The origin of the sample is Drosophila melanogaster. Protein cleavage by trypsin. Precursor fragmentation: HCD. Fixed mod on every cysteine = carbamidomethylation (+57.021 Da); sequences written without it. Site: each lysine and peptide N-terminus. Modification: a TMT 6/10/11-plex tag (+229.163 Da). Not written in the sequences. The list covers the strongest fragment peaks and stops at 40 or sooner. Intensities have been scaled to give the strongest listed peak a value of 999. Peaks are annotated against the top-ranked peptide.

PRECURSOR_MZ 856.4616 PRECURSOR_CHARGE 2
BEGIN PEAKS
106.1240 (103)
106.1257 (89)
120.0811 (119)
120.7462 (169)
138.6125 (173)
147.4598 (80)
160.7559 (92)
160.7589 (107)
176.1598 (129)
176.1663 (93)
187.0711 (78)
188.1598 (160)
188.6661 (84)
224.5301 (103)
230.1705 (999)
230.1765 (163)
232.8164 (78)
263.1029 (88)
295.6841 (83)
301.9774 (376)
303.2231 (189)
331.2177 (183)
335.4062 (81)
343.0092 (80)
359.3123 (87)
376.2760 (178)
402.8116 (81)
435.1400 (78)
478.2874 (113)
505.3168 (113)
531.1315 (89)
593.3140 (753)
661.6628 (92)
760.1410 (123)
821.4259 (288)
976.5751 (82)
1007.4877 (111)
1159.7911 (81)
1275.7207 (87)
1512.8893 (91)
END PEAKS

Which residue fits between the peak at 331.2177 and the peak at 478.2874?
The peaks are 147.0697 apart, matching phenylalanine (F) with residue mass 147.0684.

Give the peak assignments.
mz,ion
376.2760,y1 +K
505.3168,y2 +E
331.2177,b1 +T
478.2874,b2 +F
593.3140,b3 +D
821.4259,b5 +ID
1007.4877,b7 +AD
303.2231,a1
120.0811,immonium F
230.1705,tag ion

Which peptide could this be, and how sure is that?
TFDIDADSLEK 0.99

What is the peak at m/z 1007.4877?
mz=1007.4877; ion=b7; description=the first 7 residues (TFDIDAD), charge 1+

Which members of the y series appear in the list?
y1 and y2.

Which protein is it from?
mitogen-activated protein kinase kinase (lic, Q9U983), residues 38 to 48.